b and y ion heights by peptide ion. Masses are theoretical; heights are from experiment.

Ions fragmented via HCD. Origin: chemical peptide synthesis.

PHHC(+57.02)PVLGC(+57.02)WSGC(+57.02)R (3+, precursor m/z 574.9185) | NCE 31
175.119 | 29 [y1]
235.119 | 27 [b2]
266.608 | 14 [b4^2]
315.134 | 38 [b5^2]
333.145 | 5 [y5^2]
364.668 | 92 [b6^2]
372.178 | 20 [b3]
392.171 | 34 [y3]
413.160 | 18 [y6^2]
421.211 | 34 [b7^2]
449.721 | 19 [b8^2]
479.203 | 94 [y4]
498.213 | 6 [y8^2]
529.737 | 21 [b9^2]
532.208 | 42 [b4]
596.273 | 5 [y10^2]
665.282 | 74 [y5]
676.289 | 21 [y11^2]
728.330 | 38 [b6]
825.313 | 27 [y6]
841.414 | 13 [b7]
882.335 | 100 [y7]
898.435 | 16 [b8]
995.419 | 49 [y8]
1058.466 | 8 [b9]

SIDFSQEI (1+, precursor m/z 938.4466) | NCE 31
132.102 | 14 [y1]
201.123 | 26 [b2]
261.145 | 8 [y2]
316.150 | 100 [b3]
389.203 | 6 [y3]
463.219 | 13 [b4]
476.235 | 5 [y4]
550.251 | 11 [b5]
678.309 | 3 [b6]
807.352 | 8 [b7]

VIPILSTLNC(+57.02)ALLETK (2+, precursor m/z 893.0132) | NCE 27
147.113 | 1 [y1]
213.160 | 5 [b2]
248.160 | 7 [y2]
310.213 | 3 [b3]
377.203 | 6 [y3]
423.297 | 6 [b4]
490.287 | 6 [y4]
536.381 | 4 [b5]
603.371 | 2 [y5]
623.413 | 1 [b6]
674.408 | 2 [y6]
681.869 | 4 [y12^2]
724.460 | 1 [b7]
738.411 | 1 [y13^2]
786.937 | 100 [y14^2]
834.439 | 5 [y7]
837.544 | 1 [b8]
843.479 | 2 [y15^2]
948.482 | 13 [y8]
951.587 | 1 [b9]
1061.566 | 9 [y9]
1111.618 | 1 [b10]
1162.614 | 9 [y10]
1182.655 | 1 [b11]
1249.646 | 25 [y11]
1295.739 | 1 [b12]
1362.730 | 18 [y12]
1475.814 | 2 [y13]
1537.866 | 1 [b14]
1572.867 | 10 [y14]

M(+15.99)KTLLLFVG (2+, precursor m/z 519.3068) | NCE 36
175.108 | 75 [y2]
276.138 | 24 [b2]
302.180 | 2 [b5^2]
322.176 | 3 [y3]
377.185 | 9 [b3]
490.269 | 13 [b4]
603.353 | 58 [b5]
716.438 | 100 [b6]
863.506 | 43 [b7]

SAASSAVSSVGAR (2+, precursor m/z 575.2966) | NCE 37
159.076 | 100 [b2]
175.119 | 15 [y1]
230.114 | 33 [b3]
246.156 | 2 [y2]
303.178 | 12 [y3]
317.146 | 10 [b4]
338.193 | 1 [y7^2]
402.246 | 9 [y4]
404.178 | 1 [b5]
475.215 | 3 [b6]
489.278 | 21 [y5]
574.283 | 1 [b7]
576.310 | 93 [y6]
675.378 | 71 [y7]
746.416 | 49 [y8]
833.448 | 54 [y9]
920.480 | 53 [y10]
991.517 | 25 [y11]
1062.554 | 1 [y12]

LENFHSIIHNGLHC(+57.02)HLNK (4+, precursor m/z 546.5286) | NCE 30
147.113 | 11 [y1]
243.134 | 17 [b2]
261.156 | 7 [y2]
357.177 | 2 [b3]
374.240 | 2 [y3]
404.698 | 2 [y6^2]
489.751 | 6 [y8^2]
546.285 | 100 [b9^2]
546.772 | 87 [y9^2]
560.623 | 10 [y14^3]
603.958 | 2 [b15^3]
609.646 | 3 [y15^3]
615.301 | 10 [y10^2]
641.653 | 2 [b16^3]
647.660 | 25 [y16^3]
671.329 | 5 [y5]
671.844 | 6 [y11^2]
679.667 | 5 [b17^3]
690.674 | 18 [y17^3]
771.902 | 11 [y13^2]
808.388 | 3 [y6]
840.431 | 8 [y14^2]
841.420 | 10 [b7]
978.494 | 2 [y8]
1092.537 | 2 [y9]

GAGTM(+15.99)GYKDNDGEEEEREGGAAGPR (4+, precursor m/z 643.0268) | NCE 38
129.066 | 19 [b2]
175.119 | 9 [y1]
186.087 | 9 [b3]
272.172 | 4 [y2]
287.135 | 6 [b4]
329.193 | 8 [y3]
400.230 | 9 [y4]
435.731 | 17 [y9^2]
500.252 | 37 [y10^2]
528.289 | 3 [y6]
564.773 | 35 [y11^2]
585.310 | 15 [y7]
592.238 | 2 [b12^2]
629.295 | 60 [y12^2]
639.284 | 19 [y18^3]
693.638 | 4 [y19^3]
693.816 | 19 [y13^2]
712.646 | 12 [y20^3]
714.353 | 11 [y8]
722.327 | 100 [y14^2]
761.657 | 11 [y21^3]
779.840 | 22 [y15^2]
795.340 | 3 [y22^3]
814.347 | 4 [y23^3]
836.862 | 29 [y16^2]
894.375 | 48 [y17^2]
958.422 | 16 [y18^2]
1039.954 | 4 [y19^2]
1068.465 | 7 [y20^2]

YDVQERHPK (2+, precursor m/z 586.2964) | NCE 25
147.113 | 6 [y1]
244.166 | 81 [y2]
279.098 | 7 [b2]
381.224 | 4 [y3]
397.717 | 5 [y6^2]
447.251 | 77 [y7^2]
464.717 | 4 [b7^2]
504.765 | 8 [y8^2]
513.244 | 6 [b8^2]
537.326 | 12 [y4]
635.267 | 6 [b5]
666.368 | 7 [y5]
791.368 | 9 [b6]
794.427 | 9 [y6]
893.495 | 5 [y7]
928.427 | 100 [b7]

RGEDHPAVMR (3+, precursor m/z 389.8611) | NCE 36
175.119 | 32 [y1]
214.130 | 2 [b2]
287.163 | 6 [y5^2]
306.159 | 7 [y2]
343.172 | 16 [b3]
346.659 | 1 [b6^2]
382.178 | 2 [b7^2]
405.228 | 23 [y3]
458.199 | 100 [b4]
476.265 | 57 [y4]
573.318 | 32 [y5]
595.258 | 15 [b5]
710.377 | 1 [y6]

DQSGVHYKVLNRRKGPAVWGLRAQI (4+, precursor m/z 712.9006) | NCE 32
132.102 | 4 [y1]
244.093 | 78 [b2]
331.125 | 6 [b3]
388.146 | 4 [b4]
422.245 | 2 [y7^2]
648.383 | 3 [y12^2]
657.404 | 10 [y6]
669.373 | 3 [b18^3]
688.088 | 3 [y18^3]
742.443 | 18 [y19^3]
788.129 | 36 [y20^3]
821.152 | 8 [y21^3]
840.159 | 33 [y22^3]
869.170 | 100 [y23^3]

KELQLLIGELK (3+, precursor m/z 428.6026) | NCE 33
147.113 | 58 [y1]
250.147 | 9 [b4^2]
258.145 | 13 [b2]
260.197 | 77 [y2]
280.176 | 4 [y5^2]
371.229 | 42 [b3]
389.239 | 10 [y3]
446.261 | 94 [y4]
499.287 | 47 [b4]
559.345 | 100 [y5]
612.372 | 82 [b5]
672.429 | 19 [y6]
725.456 | 21 [b6]
785.513 | 4 [y7]

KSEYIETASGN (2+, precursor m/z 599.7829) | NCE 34
133.061 | 100 [y1]
190.082 | 49 [y2]
216.134 | 4 [b2]
277.114 | 36 [y3]
311.166 | 1 [b5^2]
345.177 | 6 [b3]
348.151 | 9 [y4]
375.687 | 1 [b6^2]
426.211 | 2 [b7^2]
449.199 | 6 [y5]
505.245 | 1 [b9^2]
508.240 | 11 [b4]
578.242 | 4 [y6]
621.324 | 21 [b5]
691.326 | 1 [y7]
750.367 | 16 [b6]
851.415 | 10 [b7]
922.452 | 12 [b8]
1009.484 | 6 [b9]
1066.505 | 4 [b10]

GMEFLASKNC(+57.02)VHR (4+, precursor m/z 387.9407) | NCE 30
156.593 | 1 [y2^2]
175.119 | 33 [y1]
189.069 | 13 [b2]
286.142 | 2 [y4^2]
312.178 | 28 [y2]
318.112 | 2 [b3]
324.500 | 6 [y8^3]
343.164 | 4 [y5^2]
362.194 | 2 [y9^3]
407.211 | 33 [y6^2]
411.246 | 11 [y3]
450.727 | 70 [y7^2]
486.246 | 100 [y8^2]
542.788 | 40 [y9^2]
571.277 | 25 [y4]
616.322 | 6 [y10^2]
685.320 | 71 [y5]
813.415 | 11 [y6]
900.447 | 14 [y7]
971.484 | 5 [y8]

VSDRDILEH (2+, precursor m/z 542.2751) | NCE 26
156.077 | 100 [y1]
285.119 | 19 [y2]
391.711 | 5 [y6^2]
398.203 | 7 [y3]
492.741 | 6 [y8^2]
511.287 | 5 [y4]
573.263 | 7 [b5]
686.347 | 9 [b6]
799.431 | 28 [b7]
928.473 | 90 [b8]
984.474 | 3 [y8]